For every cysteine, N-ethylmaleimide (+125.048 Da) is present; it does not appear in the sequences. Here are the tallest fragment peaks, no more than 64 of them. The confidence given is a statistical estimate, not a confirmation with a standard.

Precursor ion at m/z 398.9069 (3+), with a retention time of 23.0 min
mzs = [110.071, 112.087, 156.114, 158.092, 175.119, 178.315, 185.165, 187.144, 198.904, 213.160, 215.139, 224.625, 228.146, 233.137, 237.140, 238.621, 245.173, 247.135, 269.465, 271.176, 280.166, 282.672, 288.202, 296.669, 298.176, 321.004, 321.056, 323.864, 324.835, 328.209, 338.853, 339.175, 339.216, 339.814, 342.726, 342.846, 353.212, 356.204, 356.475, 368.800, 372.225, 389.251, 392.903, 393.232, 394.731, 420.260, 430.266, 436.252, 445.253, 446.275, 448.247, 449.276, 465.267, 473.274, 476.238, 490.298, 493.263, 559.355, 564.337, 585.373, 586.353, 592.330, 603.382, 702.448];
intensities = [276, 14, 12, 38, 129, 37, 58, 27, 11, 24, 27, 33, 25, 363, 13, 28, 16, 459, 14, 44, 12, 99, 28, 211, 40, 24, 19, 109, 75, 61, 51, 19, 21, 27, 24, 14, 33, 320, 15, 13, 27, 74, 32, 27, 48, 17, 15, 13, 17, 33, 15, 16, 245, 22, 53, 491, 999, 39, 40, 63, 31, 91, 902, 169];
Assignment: RAQHVLTTLR
Conf.: 0.99
Mods: none | Calculated mass: 1193.6993 Da | Precursor mass error: -0.3 ppm | Intensity explained: 82% | Backbone bonds with an ion: 8 of 9 | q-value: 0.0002
Assigned peaks:
110.07  imm(H)
112.09  imm(R-NH3)
158.09  y(1)-NH3
175.12  y(1)
185.17  int VL-CO
187.14  int LT-CO
213.16  int VL
215.14  int LT
228.15  b(2)
237.14  y(4)-NH3++
238.62  b(4)-NH3++
247.14  b(4)++
271.18  y(2)-NH3
288.20  y(2)
296.67  b(5)++
328.21  a(3)
339.18  b(3)-NH3
342.73  y(6)-H2O++
353.21  b(6)++
356.20  b(3)
372.23  y(3)-NH3
389.25  y(3)
392.90  prec-H2O+++
393.23  prec-NH3+++
394.73  b(7)-H2O++
420.26  y(7)++
445.25  b(8)-H2O++
465.27  a(4)
473.27  y(4)-NH3
476.24  b(4)-NH3
490.30  y(4)
493.26  b(4)
564.34  a(5)
585.37  y(5)-H2O
586.35  y(5)-NH3
592.33  b(5)
603.38  y(5)
702.45  y(6)

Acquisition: Species listed for the study: Yarrowia lipolytica and Rhodotorula toruloides. Recorded for this sample: strain: IFO0880; material: cells; method: label-free data-dependent acquisition, Orbitrap Fusion Lumos. Digestion of the proteins employed trypsin. The peptide ions were fragmented by HCD.